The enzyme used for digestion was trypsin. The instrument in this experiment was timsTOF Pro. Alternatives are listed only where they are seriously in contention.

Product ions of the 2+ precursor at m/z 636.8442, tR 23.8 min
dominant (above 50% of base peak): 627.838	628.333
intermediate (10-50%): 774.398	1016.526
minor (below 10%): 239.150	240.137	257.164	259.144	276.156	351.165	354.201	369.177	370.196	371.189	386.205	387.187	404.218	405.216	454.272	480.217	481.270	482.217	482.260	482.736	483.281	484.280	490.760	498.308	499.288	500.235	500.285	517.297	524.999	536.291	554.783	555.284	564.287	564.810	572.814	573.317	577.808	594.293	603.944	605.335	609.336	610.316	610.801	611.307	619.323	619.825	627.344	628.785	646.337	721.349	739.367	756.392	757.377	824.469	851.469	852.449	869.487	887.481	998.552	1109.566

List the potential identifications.
1) QKELQELQEK (confidence 99%)

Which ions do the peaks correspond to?
ion	m/z
b2-18	239.150
b2-17	240.137
b2	257.164
y2	276.156
b3-17	369.177
b3	386.205
y3-17	387.187
y3	404.218
b4-18	481.270
b4-17	482.260
internal-LQEL	484.280
b8-17^2+	490.760
b4	499.288
internal-ELQE	500.235
y4	517.297
b9-18^2+	554.783
b9-17^2+	555.284
y9^2+	572.814
y9^2+ isotope	573.317
b5-18	609.336
b5-17	610.316
b5	627.344
prec-18^2+	627.838
prec-17^2+	628.333
y5	646.337
b6-17	739.367
b6	756.392
y6-17	757.377
y6	774.398
b7-18	851.469
b7-17	852.449
b7	869.487
y7	887.481
y8	1016.526
b9-17	1109.566

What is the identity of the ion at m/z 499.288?
m/z 499.288, ion b4, the first 4 residues (QKEL), charge 1+.

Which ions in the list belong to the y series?
y2, y3, y4, y5, y6, y7, y8 and y9.